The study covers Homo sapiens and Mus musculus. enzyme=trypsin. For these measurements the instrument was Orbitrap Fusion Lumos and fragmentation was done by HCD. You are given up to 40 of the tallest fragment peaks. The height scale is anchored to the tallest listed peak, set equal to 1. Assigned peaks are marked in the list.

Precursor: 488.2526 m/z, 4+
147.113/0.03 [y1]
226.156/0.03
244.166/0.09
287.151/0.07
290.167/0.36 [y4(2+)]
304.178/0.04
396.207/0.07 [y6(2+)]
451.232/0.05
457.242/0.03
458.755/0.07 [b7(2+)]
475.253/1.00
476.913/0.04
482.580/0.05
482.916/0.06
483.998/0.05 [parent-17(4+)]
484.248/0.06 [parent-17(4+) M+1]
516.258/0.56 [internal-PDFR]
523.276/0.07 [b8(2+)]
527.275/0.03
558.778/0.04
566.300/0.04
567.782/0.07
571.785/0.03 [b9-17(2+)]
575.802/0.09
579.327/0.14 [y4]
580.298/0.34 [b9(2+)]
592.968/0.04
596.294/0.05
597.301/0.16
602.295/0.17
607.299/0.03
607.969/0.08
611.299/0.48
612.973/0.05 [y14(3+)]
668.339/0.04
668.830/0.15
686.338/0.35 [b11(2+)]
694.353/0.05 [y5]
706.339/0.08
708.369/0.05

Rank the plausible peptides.
LFDRLRDENPDFREK (confidence 99%)